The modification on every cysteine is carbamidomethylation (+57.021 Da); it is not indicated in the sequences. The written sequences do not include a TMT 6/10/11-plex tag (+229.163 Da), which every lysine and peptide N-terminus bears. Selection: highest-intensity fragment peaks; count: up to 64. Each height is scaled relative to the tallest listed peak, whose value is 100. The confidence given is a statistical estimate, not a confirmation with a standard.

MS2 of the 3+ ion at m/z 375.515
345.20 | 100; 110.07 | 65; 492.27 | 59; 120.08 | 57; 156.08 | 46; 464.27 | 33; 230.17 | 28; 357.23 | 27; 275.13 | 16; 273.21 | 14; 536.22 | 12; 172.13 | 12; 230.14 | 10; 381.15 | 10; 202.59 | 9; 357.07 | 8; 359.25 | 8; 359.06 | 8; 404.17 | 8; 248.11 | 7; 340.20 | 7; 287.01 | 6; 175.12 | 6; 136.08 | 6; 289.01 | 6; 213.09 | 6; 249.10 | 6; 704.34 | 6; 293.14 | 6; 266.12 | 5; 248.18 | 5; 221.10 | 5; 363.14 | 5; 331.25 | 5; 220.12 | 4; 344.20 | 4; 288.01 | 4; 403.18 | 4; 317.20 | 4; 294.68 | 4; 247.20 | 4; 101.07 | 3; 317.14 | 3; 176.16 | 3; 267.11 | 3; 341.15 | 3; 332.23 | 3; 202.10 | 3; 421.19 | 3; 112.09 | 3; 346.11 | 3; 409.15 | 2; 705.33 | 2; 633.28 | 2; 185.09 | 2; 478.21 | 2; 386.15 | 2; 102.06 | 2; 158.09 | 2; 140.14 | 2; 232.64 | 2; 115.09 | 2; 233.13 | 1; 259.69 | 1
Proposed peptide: DFPDQHH
Assignment confidence: 0.99
Mods: only the fixed ones
Elemental formula: C47[13C]4H70N13[15N]O15
Explained intensity: 70%
Protein match: NADH dehydrogenase [ubiquinone] 1 beta subcomplex subunit 6 (Ndufb6, Q3UIU2)
Protein's organism: Mus musculus
Peak labels:
101.07: imm Q
110.07: imm H
120.08: imm F
156.08: y1
185.09: PD-CO internal
202.59: y3-NH3^2+
213.09: PD internal
230.17: whole tag
266.12: QH internal
275.13: y2-H2O
293.14: y2
317.14: y5^2+
317.20: a1
341.15: PDQ internal
345.20: b1
381.15: DQH internal
403.18: y3-H2O
404.17: y3-NH3
421.19: y3
464.27: a2
478.21: PDQH internal
492.27: b2
536.22: y4
704.34: b4

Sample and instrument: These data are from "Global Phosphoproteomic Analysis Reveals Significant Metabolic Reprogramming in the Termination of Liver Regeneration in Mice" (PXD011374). Sample: Mus musculus. The digesting enzyme was trypsin. Run on Q Exactive Plus, fragmented with HCD.